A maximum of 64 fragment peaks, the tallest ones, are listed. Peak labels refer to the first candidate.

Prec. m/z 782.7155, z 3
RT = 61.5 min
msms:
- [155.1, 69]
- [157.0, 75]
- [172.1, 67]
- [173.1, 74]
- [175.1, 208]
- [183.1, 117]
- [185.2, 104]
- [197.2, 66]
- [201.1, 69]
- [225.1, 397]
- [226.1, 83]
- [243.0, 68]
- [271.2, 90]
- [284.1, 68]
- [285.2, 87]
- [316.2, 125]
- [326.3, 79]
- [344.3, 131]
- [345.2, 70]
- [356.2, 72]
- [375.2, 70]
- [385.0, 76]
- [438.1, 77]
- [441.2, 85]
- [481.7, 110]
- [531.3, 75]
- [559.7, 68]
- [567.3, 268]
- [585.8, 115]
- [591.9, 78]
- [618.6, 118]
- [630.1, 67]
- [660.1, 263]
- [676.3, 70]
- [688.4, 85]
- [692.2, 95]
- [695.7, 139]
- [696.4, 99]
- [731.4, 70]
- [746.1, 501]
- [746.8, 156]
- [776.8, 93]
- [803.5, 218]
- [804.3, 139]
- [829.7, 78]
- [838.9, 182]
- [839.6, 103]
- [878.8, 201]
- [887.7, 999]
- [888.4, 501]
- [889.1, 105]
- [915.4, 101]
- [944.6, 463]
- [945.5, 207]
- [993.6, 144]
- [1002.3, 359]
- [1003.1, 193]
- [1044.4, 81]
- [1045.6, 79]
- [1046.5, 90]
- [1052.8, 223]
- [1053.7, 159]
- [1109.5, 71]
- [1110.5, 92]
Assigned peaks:
y1	175.1
b2-H2O	225.1
b2	243.0
a3	316.2
b3-H2O	326.3
b3	344.3
b4-H2O	441.2
y10 2+	531.3
y17 3+	559.7
y11 2+	567.3
y19 3+	630.1
y13 2+	660.1
y6	676.3
y14 2+	695.7
y15 2+	746.1
prec-H2O 3+	776.8
y16 2+	803.5
y17 2+	838.9
y18 2+	887.7
y19 2+	944.6
b20 2+	993.6
y20 2+	1002.3
y21 2+	1052.8
Peptide call: (+42.01)-TVTDNPADTAGEATAGRPAFVSR
ID confidence: 99%
Modified residues: acetylation on the N-terminus
Molecular formula: C98H156N30O37
Explained intensity: 54%
Bonds covered: 14 of 22
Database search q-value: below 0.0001
Organism: Mycolicibacterium smegmatis
Measured neutral mass: 2345.125 Da

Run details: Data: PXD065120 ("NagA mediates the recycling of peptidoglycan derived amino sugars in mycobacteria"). This sample is of Mycolicibacterium smegmatis origin. Experimental condition: material: whole cells; medium: Middlebrook 7H9; time: mid-exponential phase (OD600 0.8); genotype: nagA deletion mutant. The peptides result from digestion with trypsin. The experiment used Orbitrap Fusion as its mass spectrometer. MS2 resolution: low (0.5 m/z tolerance).